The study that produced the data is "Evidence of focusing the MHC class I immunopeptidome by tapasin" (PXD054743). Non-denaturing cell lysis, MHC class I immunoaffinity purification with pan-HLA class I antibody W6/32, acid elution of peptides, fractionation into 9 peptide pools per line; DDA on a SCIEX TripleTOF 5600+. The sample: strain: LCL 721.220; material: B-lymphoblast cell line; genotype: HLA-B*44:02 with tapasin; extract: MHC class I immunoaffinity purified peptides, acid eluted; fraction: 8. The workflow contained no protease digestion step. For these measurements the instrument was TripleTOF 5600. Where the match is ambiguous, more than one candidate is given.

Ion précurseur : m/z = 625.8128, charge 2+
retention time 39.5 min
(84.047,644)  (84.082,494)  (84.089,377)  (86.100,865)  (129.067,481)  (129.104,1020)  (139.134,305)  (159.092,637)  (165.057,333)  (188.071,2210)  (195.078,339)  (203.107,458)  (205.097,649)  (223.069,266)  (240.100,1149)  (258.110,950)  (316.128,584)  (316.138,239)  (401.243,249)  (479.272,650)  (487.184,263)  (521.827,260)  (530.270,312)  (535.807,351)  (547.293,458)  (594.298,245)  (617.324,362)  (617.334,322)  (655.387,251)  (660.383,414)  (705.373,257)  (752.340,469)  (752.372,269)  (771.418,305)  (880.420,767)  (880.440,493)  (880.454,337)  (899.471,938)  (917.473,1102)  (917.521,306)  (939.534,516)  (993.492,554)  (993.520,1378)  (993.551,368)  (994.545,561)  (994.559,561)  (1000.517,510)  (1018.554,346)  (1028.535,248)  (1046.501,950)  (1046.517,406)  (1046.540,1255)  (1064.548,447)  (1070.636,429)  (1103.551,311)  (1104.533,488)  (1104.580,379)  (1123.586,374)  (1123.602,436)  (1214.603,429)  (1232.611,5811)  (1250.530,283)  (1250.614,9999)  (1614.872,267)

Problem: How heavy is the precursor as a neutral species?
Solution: 1249.611 Da, i.e. (m/z − 1.00728) × 2.

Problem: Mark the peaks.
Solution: 205.097 -> y1 +W | 752.340 -> y5 | 880.440 -> y6 +K | 993.520 -> y7 +L | 258.110 -> b2 +EQ | 655.387 -> b5 +LKR | 917.473 -> b7 +FD | 1046.517 -> b8 +E | 316.128 -> y2-H2O | 1103.551 -> y8-H2O | 1104.533 -> y8-NH3 | 240.100 -> b2-H2O | 899.471 -> b7-H2O | 1028.535 -> b8-H2O | 1250.614 -> precursor | 84.082 -> K-NH3 immonium | 159.092 -> W immonium

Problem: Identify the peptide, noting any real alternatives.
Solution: EQLKRFDEW, probability 99%

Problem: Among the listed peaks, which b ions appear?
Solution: b2, b5, b7 and b8.